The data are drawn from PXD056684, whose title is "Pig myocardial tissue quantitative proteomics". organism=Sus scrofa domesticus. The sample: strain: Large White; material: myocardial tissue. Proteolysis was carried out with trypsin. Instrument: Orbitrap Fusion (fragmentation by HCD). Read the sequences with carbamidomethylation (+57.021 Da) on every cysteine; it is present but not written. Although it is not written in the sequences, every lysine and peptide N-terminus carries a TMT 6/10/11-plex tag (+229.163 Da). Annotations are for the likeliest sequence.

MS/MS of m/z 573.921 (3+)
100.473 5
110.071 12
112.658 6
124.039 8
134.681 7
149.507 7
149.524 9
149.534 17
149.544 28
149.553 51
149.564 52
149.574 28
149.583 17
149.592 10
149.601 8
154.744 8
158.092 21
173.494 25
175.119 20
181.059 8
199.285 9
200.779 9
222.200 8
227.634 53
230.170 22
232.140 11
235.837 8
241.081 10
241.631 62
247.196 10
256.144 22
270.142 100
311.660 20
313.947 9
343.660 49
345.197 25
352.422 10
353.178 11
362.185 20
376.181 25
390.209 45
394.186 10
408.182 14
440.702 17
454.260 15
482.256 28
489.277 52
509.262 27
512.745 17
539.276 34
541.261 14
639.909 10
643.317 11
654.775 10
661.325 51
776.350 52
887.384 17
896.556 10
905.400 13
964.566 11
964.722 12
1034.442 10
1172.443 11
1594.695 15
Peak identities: 175.12 (y1+ +R), 232.14 (y2+ +G), 390.21 (y4+ +SA), 489.28 (y5+ +V), 661.33 (y7+ +GD), 776.35 (y8+ +D), 905.40 (y9+ +E), 1034.44 (y10+ +E), 345.20 (b1+ +D), 482.26 (b2+ +H), 241.63 (b2++), 539.28 (b3+ +G), 270.14 (b3++), 343.66 (b4++ +M(+15.99)), 408.18 (b5++ +E), 158.09 (y1-NH3+), 643.32 (y7-H2O+), 887.38 (y9-H2O+), 454.26 (a2+), 110.07 (imm. H), 230.17 (intact tag)
Call: DHGM(+15.99)EEDGDVSAGR
Confidence: 99%
Modified residues: oxidation on M4
Monoisotopic mass: 1718.7369 Da
Matched intensity: 49%
Bonds covered: 11 of 13
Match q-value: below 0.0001
Residues whose order the peaks leave open: G8-D9, S11-A12